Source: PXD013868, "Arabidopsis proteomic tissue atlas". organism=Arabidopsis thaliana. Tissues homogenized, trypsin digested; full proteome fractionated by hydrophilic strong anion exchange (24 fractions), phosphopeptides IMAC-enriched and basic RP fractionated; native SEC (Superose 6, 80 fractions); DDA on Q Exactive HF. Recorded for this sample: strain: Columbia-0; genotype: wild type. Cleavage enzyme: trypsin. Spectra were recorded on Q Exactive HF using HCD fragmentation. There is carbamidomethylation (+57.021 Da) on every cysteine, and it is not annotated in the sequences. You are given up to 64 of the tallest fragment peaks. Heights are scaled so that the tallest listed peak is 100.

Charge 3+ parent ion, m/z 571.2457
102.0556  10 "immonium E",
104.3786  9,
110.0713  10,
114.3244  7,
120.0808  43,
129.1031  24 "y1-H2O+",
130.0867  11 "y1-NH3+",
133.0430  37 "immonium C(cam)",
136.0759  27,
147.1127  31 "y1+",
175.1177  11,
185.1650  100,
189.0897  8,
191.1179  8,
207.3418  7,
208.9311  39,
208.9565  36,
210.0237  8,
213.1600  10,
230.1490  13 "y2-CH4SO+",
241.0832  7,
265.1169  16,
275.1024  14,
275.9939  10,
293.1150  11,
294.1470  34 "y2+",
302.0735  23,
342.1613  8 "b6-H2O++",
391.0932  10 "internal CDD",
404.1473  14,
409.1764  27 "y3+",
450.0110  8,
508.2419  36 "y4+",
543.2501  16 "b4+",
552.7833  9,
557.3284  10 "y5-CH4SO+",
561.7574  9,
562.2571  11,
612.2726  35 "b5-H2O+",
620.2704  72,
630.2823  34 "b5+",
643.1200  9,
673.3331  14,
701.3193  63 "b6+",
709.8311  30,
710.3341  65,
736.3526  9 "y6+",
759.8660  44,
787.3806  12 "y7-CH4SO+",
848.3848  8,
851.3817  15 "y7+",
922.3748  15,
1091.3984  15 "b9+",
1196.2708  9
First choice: RQEESACDDLVDM[Oxidation]K
Certainty: 99%
Next best: none
Error: -2.1 ppm
Matched intensity: 38%
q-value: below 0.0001
Precursor neutral mass: 1710.715 Da